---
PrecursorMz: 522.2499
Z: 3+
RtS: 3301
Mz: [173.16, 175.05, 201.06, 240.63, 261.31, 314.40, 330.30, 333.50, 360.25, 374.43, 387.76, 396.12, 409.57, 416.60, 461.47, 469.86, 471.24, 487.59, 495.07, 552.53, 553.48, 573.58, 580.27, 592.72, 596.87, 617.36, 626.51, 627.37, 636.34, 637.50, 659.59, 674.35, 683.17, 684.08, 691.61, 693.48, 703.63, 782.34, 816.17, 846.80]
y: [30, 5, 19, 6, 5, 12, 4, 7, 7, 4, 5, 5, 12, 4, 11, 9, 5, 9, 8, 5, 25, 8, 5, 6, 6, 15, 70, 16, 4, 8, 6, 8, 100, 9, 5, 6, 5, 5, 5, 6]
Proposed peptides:
* SLLFMVTHDDGSSR | 99%
Chemical formula: C66H105N19O23S | Monoisotopic mass: 1563.7351 Da | Intensity explained: 57% | Backbone bonds with an ion: 7 of 13 | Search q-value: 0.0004
Identified fragments:
173.16,a(2)
201.06,b(2)
261.31,y(5)^2
314.40,b(3)
461.47,b(4)
487.59,y(9)^2
617.36,y(11)-18^2
626.51,y(11)^2
636.34,y(6)
683.17,y(12)^2
691.61,b(6)

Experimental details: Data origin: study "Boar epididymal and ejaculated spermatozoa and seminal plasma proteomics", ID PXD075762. Taxon: Sus scrofa domesticus. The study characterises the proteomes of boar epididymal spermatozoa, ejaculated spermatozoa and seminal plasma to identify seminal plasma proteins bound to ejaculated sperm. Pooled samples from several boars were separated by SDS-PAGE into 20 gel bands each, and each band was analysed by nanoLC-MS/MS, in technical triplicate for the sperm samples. Sample details: strain: Pietrain; material: epididymal spermatozoa; health: mature fertile; fraction: gel band 15; extract: SDS extraction, SDS-PAGE in-gel tryptic digest. Protease: trypsin. Instrument and fragmentation method: LTQ Orbitrap Velos, CID. Low-resolution MS/MS; allow 0.5 m/z on fragment masses.